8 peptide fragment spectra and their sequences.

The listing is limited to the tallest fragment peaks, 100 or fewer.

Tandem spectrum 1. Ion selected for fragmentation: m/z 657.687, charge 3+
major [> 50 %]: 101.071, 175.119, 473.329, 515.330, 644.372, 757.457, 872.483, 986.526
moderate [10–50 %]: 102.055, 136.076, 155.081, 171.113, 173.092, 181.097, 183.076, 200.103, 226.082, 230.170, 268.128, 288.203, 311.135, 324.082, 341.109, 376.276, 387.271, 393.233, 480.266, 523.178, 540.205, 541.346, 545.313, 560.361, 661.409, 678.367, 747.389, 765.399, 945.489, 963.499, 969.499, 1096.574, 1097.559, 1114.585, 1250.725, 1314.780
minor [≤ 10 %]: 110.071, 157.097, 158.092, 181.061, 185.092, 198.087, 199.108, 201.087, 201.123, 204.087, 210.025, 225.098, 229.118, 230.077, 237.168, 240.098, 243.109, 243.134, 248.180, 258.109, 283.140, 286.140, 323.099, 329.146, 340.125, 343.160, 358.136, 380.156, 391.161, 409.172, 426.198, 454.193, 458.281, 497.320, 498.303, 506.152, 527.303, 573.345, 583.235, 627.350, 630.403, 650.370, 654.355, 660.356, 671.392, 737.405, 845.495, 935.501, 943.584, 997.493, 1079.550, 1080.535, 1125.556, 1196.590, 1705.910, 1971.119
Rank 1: (tmt)-YSPTSPTYSPTSPK(tmt)
Assignment confidence: almost certain, 99%
PTMs: a TMT 6/10/11-plex tag on the N-terminus and a TMT 6/10/11-plex tag on K14
Intensity explained: 21%
Source protein: DNA-directed RNA polymerase II subunit RPB1 (POLR2A, P24928)
What each peak is:
- y2, 473.33
- Y immonium, 136.08
- b5, 765.40
- cleaved tag, 230.17
- y1, 376.28
- y3, 560.36
- b2, 480.27
- b7-18, 945.49
- b4, 678.37
- y4, 661.41
- b7, 963.50
- b5-18, 747.39
- int(SPT-18), 268.13
- b1, 393.23
- a5, 737.41
- y6, 845.50
- y2^2, 237.17
- b4-18, 660.36
- a4, 650.37
- a7, 935.50
- int(SPT), 286.14

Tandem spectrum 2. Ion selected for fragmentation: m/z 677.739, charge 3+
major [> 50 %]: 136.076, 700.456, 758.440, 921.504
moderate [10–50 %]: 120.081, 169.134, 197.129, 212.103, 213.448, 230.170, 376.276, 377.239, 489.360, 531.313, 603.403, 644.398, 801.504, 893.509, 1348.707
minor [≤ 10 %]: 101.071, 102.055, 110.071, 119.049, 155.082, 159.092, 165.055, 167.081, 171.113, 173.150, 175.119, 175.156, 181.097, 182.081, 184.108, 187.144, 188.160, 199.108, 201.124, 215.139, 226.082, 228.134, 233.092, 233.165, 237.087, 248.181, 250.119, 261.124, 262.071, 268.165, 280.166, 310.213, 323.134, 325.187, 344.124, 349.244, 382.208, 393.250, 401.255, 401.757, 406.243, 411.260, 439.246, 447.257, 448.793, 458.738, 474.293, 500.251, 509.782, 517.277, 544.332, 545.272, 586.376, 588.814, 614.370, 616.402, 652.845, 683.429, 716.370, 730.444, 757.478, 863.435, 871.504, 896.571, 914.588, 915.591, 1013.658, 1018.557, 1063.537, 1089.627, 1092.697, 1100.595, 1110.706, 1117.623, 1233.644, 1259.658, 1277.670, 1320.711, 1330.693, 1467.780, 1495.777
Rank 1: (tmt)-FPGINYPVLTPNLK(tmt)
Assignment confidence: almost certain, 99%
PTMs: a TMT 6/10/11-plex tag on the N-terminus and a TMT 6/10/11-plex tag on K14
Intensity explained: 83%
Source protein: Hydroxymethylglutaryl-CoA lyase, mitochondrial (HMGCL, P35914)
What each peak is:
- y4, 700.46
- b5, 758.44
- Y immonium, 136.08
- b6, 921.50
- y1, 376.28
- b1, 377.24
- cleaved tag, 230.17
- b3, 531.31
- b4, 644.40
- y3, 603.40
- int(PV-28), 169.13
- y2, 489.36
- int(PV), 197.13
- a6, 893.51
- y5, 801.50
- F immonium, 120.08
- int(PN), 212.10
- b8, 1117.62
- a1, 349.24
- a4, 616.40
- int(PVL), 310.21
- y4-17, 683.43
- int(PGIN), 382.21
- y3-17, 586.38
- a5, 730.44
- y8, 1110.71
- y6, 914.59
- int(LT), 215.14
- int(PVLT), 411.26
- a8, 1089.63
- int(GI), 171.11
- int(PN-28), 184.11
- int(PNL), 325.19
- int(PG), 155.08
- int(YP), 261.12
- y6-18, 896.57
- int(PGINY), 545.27
- y7, 1013.66
- b7, 1018.56
- int(LT-28), 187.14
- int(PGI), 268.17
- int(TP-18), 181.10
- y8-18, 1092.70
- int(TP), 199.11
- int(IN), 228.13
- y6-18^2, 448.79
- b8-17, 1100.60
- y5^2 13C, 401.76
- y5^2, 401.26
- b2, 474.29

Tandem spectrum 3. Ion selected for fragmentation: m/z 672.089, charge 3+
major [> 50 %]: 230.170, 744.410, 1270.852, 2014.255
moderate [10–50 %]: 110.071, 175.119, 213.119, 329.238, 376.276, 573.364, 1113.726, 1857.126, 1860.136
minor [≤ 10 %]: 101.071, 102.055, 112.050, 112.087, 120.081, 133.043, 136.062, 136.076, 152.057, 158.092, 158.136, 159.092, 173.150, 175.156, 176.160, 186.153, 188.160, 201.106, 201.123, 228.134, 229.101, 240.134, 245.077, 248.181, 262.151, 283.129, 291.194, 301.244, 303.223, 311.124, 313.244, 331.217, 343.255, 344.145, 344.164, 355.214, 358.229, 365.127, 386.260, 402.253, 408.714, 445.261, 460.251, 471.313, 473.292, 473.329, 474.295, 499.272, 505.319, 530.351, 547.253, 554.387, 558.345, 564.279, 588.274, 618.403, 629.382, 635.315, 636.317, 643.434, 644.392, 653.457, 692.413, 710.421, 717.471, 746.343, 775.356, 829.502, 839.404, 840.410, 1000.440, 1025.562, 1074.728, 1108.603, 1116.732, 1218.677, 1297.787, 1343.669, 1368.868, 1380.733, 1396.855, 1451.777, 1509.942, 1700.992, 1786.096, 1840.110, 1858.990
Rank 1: (tmt)-TNLADPVK(tmt)VIEK(tmt)
Assignment confidence: almost certain, 99%
PTMs: a TMT 6/10/11-plex tag on the N-terminus, a TMT 6/10/11-plex tag on K8 and a TMT 6/10/11-plex tag on K12
Intensity explained: 53%
Source protein: Dehydrogenase/reductase SDR family member 9 (DHRS9, Q9BPW9)
What each peak is:
- y7, 1270.85
- prec, 2014.26
- cleaved tag, 230.17
- b5, 744.41
- y1, 376.28
- y5, 1074.73
- b3, 558.35
- b2, 445.26
- y3, 618.40
- y4, 717.47
- y2, 505.32
- b8, 1297.79
- b4, 629.38
- b1, 331.22
- E immonium, 102.06
- int(PVK(tmt)), 554.39
- a3, 530.35
- b9, 1396.86
- int(PVK(tmt)V), 653.46
- a1, 303.22
- a9, 1368.87
- b10, 1509.94

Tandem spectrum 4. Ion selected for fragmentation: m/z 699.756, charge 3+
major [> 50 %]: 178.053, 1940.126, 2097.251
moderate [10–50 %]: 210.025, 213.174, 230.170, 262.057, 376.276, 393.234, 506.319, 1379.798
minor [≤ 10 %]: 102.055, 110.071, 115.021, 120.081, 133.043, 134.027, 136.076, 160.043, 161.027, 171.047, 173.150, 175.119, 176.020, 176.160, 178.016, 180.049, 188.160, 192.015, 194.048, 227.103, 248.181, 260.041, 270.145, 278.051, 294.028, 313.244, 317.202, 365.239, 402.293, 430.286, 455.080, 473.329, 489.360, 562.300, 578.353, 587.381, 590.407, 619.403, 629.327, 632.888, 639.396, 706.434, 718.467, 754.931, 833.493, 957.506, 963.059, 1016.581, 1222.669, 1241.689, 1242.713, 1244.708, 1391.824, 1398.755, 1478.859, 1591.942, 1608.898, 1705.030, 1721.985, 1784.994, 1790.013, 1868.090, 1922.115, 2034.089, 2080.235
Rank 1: (tmt)-YLISNSK(tmt)DQTIK(tmt)
Assignment confidence: almost certain, 99%
PTMs: a TMT 6/10/11-plex tag on the N-terminus, a TMT 6/10/11-plex tag on K7 and a TMT 6/10/11-plex tag on K12
Intensity explained: 48%
Source protein: DDB1- and CUL4-associated factor 11 (DCAF11, Q8TEB1)
What each peak is:
- prec, 2097.25
- cleaved tag, 230.17
- y1, 376.28
- b8, 1379.80
- b2, 506.32
- b1, 393.23
- y9, 1478.86
- b3, 619.40
- y11, 1705.03
- y4, 718.47
- y2, 489.36
- y10, 1591.94
- y3, 590.41
- a1, 365.24
- b10, 1608.90
- y8, 1391.82
- y5, 833.49
- b11, 1721.99
- Y immonium, 136.08
- b4, 706.43
- b7^2, 632.89
- y7^2, 639.40

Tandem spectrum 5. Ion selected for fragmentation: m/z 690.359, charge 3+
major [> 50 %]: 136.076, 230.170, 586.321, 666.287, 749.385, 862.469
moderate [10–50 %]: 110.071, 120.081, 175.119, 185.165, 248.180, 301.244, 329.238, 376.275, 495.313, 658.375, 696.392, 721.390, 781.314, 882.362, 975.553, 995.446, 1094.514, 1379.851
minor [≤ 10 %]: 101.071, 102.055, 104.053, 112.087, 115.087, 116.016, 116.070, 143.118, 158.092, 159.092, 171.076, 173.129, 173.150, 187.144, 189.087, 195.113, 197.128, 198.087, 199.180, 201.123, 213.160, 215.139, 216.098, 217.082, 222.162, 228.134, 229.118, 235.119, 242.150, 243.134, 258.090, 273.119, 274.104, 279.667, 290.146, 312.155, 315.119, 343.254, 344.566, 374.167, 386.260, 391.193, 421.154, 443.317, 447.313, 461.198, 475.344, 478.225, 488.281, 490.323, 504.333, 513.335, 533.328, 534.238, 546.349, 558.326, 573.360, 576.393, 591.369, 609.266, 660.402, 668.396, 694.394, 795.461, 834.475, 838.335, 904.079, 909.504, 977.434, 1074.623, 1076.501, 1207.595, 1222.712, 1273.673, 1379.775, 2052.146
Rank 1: (tmt)-VPC(cam)YLIVLTDGMSTDR
Assignment confidence: almost certain, 99%
PTMs: a TMT 6/10/11-plex tag on the N-terminus and carbamidomethylation on C3
Intensity explained: 70%
Source protein: Collagen alpha-5(VI) chain (COL6A5, A8TX70)
What each peak is:
- b4, 749.39
- b5, 862.47
- Y immonium, 136.08
- y6, 666.29
- b3, 586.32
- cleaved tag, 230.17
- b1, 329.24
- y1, 175.12
- y8, 882.36
- b6, 975.55
- y9, 995.45
- y10, 1094.51
- y7, 781.31
- a4, 721.39
- a1, 301.24
- int(IV-28), 185.17
- y4, 478.23
- int(PC(cam)Y), 421.15
- a5, 834.48
- y1-17, 158.09
- int(PC(cam)), 258.09
- int(IV), 213.16
- int(LT), 215.14
- y11, 1207.60
- y2, 290.15
- y3, 391.19
- int(TDG), 274.10
- M immonium, 104.05
- y2-17, 273.12
- R-17 immonium, 112.09
- int(TD), 217.08
- b7, 1074.62
- y10-18, 1076.50
- y3-17, 374.17
- int(PC(cam)YL), 534.24
- a3, 558.33
- y4-17, 461.20
- int(ST-18), 171.08
- int(LT-18), 197.13
- y5, 609.27
- int(LT-28), 187.14
- y9-18, 977.43
- int(ST), 189.09

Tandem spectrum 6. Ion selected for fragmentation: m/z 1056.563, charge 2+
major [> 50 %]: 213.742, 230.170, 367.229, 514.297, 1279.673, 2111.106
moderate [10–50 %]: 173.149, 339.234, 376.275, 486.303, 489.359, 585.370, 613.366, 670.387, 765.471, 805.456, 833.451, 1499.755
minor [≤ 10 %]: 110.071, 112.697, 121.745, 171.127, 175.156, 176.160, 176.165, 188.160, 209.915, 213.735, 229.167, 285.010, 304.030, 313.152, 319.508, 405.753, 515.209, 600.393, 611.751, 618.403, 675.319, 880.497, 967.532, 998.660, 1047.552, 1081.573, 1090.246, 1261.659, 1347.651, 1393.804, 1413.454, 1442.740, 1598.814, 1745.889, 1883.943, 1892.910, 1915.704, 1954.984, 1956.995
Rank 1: (tmt)-HFVGYPTNSDFELK(tmt)
Assignment confidence: almost certain, 99%
PTMs: a TMT 6/10/11-plex tag on the N-terminus and a TMT 6/10/11-plex tag on K14
Intensity explained: 77%
Source protein: Prostaglandin reductase 1 (PTGR1, Q14914)
What each peak is:
- cleaved tag, 230.17
- b1, 367.23
- b2, 514.30
- y9, 1279.67
- b3, 613.37
- b4, 670.39
- a5, 805.46
- y4, 765.47
- y1, 376.28
- b5, 833.45
- y2, 489.36
- y11, 1499.76
- a1, 339.23
- a2, 486.30
- a3, 585.37
- y7, 1081.57
- int(PTNSD), 515.21
- y3, 618.40
- y12, 1598.81
- b10, 1347.65
- y6, 967.53
- y13, 1745.89
- H immonium, 110.07
- int(PTN), 313.15
- y10, 1442.74
- y5, 880.50
- prec-18^2, 1047.55
- y3-18, 600.39
- y9-18, 1261.66

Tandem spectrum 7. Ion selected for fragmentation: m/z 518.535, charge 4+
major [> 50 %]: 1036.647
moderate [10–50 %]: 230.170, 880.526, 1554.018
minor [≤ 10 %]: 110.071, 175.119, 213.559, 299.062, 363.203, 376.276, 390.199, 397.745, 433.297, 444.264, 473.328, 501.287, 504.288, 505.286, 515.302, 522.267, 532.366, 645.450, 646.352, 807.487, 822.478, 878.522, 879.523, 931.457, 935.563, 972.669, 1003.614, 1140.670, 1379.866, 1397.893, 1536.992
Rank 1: (tmt)-VDGLSDDHK(tmt)IETQR
Assignment confidence: highly likely, 90%
PTMs: a TMT 6/10/11-plex tag on the N-terminus and a TMT 6/10/11-plex tag on K9
Intensity explained: 14%
What each peak is:
- cleaved tag, 230.17
- y1, 175.12
- H immonium, 110.07
- b3, 501.29
- y6, 1003.61
- y7, 1140.67
- b2, 444.26
- b7, 931.46
- y5, 646.35

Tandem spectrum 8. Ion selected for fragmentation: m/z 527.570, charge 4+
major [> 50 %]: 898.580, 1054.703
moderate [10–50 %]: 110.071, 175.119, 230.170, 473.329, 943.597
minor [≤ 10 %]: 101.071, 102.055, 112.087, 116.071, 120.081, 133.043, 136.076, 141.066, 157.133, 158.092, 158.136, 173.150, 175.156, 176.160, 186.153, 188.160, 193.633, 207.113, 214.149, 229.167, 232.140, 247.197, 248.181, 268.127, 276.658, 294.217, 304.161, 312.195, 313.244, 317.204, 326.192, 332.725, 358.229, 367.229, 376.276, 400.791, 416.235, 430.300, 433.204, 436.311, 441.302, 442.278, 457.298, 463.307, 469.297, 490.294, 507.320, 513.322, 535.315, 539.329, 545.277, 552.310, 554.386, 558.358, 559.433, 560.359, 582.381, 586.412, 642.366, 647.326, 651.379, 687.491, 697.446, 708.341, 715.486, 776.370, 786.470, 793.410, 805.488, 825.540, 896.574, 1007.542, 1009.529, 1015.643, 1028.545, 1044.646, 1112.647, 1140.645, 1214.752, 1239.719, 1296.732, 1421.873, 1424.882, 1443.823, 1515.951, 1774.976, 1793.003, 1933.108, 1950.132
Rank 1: (tmt)-K(tmt)QIPC(cam)VVSM(ox)LTK(tmt)
Assignment confidence: highly likely, 90%
PTMs: a TMT 6/10/11-plex tag on the N-terminus, a TMT 6/10/11-plex tag on K1, carbamidomethylation on C5, oxidation on M9 and a TMT 6/10/11-plex tag on K12
Intensity explained: 13%
Source protein: Caspase-7 (CASP7, P55210)
What each peak is:
- cleaved tag, 230.17
- y1, 376.28
- b4^2, 463.31
- b2, 715.49
- a2, 687.49
- a1, 559.43
- b1^2, 294.22
- C(cam) immonium, 133.04
- Q immonium, 101.07

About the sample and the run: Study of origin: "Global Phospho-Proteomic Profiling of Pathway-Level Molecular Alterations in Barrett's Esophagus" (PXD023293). The sample under study is from Homo sapiens. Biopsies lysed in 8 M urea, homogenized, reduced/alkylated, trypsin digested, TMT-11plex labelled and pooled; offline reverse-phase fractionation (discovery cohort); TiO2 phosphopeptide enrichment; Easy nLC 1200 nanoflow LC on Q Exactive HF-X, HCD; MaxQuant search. The peptides result from digestion with trypsin. Note that the instrument was Q Exactive HF-X. Processing: isotope clusters collapsed and converted to charge 1; other peaks left as measured.